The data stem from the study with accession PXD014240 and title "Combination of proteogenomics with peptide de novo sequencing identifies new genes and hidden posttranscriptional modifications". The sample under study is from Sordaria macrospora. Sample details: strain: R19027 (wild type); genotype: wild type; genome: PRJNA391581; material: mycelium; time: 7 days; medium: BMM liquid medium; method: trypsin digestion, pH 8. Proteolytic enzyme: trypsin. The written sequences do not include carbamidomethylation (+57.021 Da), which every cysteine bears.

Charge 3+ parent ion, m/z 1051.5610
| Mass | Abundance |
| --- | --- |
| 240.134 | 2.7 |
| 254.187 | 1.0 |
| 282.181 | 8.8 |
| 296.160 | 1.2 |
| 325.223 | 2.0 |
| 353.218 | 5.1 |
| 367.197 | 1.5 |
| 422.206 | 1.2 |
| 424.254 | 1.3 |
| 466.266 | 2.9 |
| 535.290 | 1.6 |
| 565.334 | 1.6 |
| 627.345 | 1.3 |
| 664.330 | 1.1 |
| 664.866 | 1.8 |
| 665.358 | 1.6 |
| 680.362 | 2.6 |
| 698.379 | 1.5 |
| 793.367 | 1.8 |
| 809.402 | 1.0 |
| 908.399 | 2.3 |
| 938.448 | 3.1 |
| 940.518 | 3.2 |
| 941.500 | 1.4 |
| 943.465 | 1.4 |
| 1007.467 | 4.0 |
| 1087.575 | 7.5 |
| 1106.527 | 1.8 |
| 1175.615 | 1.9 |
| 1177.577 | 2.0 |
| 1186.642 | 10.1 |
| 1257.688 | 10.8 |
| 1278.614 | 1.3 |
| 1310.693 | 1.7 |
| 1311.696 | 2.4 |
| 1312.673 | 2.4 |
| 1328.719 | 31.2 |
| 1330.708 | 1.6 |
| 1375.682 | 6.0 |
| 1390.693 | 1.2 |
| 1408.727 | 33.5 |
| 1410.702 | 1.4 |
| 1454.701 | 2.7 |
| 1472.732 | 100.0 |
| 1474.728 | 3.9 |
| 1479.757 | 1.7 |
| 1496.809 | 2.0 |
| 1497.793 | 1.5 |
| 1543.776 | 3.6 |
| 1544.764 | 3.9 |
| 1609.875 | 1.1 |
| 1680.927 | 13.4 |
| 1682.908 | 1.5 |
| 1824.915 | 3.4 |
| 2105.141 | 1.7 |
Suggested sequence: KLVGNN(+0.98)ALEFVAAPALAPPTAVVDEELM(+15.99)QK
Confidence in the match: 0.60
Alternative assignments: KLVGN(+0.98)NALEFVAAPALAPPTAVVDEELM(+15.99)QK 0.35
Explained peaks for the leading candidate: 240.134 = int(AAP) | 282.181 = int(PAL) | 296.160 = int(PPT) | 353.218 = int(APAL) | 367.197 = int(APPT) | 422.206 = y3 | 466.266 = int(PPTAV) | 535.290 = y4 | 565.334 = int(PPTAVV) | 627.345 = b6 | 664.330 = y5 | 664.866 = b13++ | 680.362 = b7-H2O | 698.379 = b7 | 793.367 = y6 | 908.399 = y7 | 940.518 = b9 | 943.465 = y8-CH4SO | 1007.467 = y8 | 1087.575 = b10 | 1106.527 = y9 | 1177.577 = y10 | 1186.642 = b11 | 1257.688 = b12 | 1278.614 = y11 | 1310.693 = b13-H2O | 1311.696 = b13-NH3 | 1312.673 = y25-NH3++ | 1328.719 = b13 | 1375.682 = y12 | 1408.727 = b14-NH3 | 1454.701 = y13-H2O | 1472.732 = y13 | 1479.757 = b15-NH3 | 1496.809 = b15 | 1543.776 = y14 | 1609.875 = b16 | 1680.927 = b17 | 1824.915 = y17